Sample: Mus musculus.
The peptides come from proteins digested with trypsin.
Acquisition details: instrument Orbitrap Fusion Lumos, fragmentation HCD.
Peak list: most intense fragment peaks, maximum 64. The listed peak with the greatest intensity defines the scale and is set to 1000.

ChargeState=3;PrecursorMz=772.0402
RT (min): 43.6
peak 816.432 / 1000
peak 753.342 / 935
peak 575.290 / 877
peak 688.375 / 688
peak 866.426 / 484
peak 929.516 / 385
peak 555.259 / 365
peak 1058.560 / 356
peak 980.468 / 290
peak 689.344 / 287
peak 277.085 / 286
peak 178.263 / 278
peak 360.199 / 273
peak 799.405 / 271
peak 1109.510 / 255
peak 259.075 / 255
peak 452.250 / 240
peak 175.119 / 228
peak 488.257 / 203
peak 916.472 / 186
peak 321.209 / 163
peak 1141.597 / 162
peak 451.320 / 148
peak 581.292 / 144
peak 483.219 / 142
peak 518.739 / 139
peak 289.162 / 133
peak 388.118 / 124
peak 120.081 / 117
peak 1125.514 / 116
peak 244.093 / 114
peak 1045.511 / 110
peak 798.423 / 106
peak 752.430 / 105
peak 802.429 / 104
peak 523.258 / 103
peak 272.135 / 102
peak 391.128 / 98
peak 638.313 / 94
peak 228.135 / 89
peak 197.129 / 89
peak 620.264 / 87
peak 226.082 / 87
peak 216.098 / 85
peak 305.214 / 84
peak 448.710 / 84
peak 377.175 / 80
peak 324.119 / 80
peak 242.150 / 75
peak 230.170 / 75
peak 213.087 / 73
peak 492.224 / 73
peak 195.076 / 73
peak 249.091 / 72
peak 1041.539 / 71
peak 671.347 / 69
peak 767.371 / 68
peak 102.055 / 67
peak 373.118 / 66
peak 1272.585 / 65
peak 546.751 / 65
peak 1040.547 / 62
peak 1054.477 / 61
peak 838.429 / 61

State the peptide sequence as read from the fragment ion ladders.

Converting the precursor at m/z 772.0402 (3+) to neutral mass gives 2313.099 Da.

The y ladder begins at 19.018 (water plus a proton) and is read from the C-terminus:
y1 175.119: +156.101 = R
y2 289.162: +114.043 = N
y3 360.199: +71.037 = A
y4 488.257: +128.058 = Q
y5 575.290: +87.033 = S
y6 688.375: +113.085 = L/I
y7 816.432: +128.057 = Q
y8 929.516: +113.084 = L/I
y9 1058.560: +129.044 = E
Whole peptide (MH+) minus the last y ion: 1255.55 = a gap, left open

b series, read from the N-terminus, beginning at a proton (1.007):
b1 452.250: +451.243 = M(+15.99) with the terminal +304.21
b2 581.292: +129.042 = E
b3 638.313: +57.021 = G
b4 753.342: +115.029 = D
b5 866.426: +113.084 = L/I
b6 980.468: +114.042 = N
b7 1109.510: +129.042 = E

From b 1109.510, y 1058.560 and the neutral mass: 147.04 = M(+15.99)

With a calculated mass of 2313.090 Da, (+304.21)-M(+15.99)EGDLNEM(+15.99)EIQLSQANR is the matched peptide. The masses do not tell L from I, so that choice is not read from the ladders.

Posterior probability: 0.99
Annotated peaks:
- E immonium, 102.055
- y(1), 175.119
- int. SQ, 216.098
- int. NE-H2O, 226.082
- int. LN, 228.135
- int. IQ, 242.150
- int. NE, 244.093
- int. EM(+15.99)-CO, 249.091
- int. EM(+15.99)-H2O, 259.075
- y(2)-NH3, 272.135
- int. EM(+15.99), 277.085
- y(2), 289.162
- whole tag, 305.214
- y(3), 360.199
- int. NEM(+15.99)-H2O, 373.118
- int. NEM(+15.99), 391.128
- b(1), 452.250
- y(4), 488.257
- y(5), 575.290
- b(2), 581.292
- b(3), 638.313
- y(6)-NH3, 671.347
- y(6), 688.375
- b(4)-CH4SO, 689.344
- b(4), 753.342
- y(7)-H2O, 798.423
- y(7)-NH3, 799.405
- b(5)-CH4SO, 802.429
- y(7), 816.432
- a(5), 838.429
- b(5), 866.426
- b(6)-CH4SO, 916.472
- y(8), 929.516
- b(6), 980.468
- y(9)-H2O, 1040.547
- y(9)-NH3, 1041.539
- b(7)-CH4SO, 1045.511
- y(9), 1058.560
- b(7), 1109.510
- y(10)-CH4SO, 1141.597
Further peaks fit a co-eluting peptide: (+304.21)-SC(+57.02)TNESAAFVQAM(+15.99)M(+15.99)K(+304.21) (3+, m/z 772.38): y(1) 451.320, b(4) 767.371, b(7) 1054.477, b(8) 1125.514, b(9) 1272.585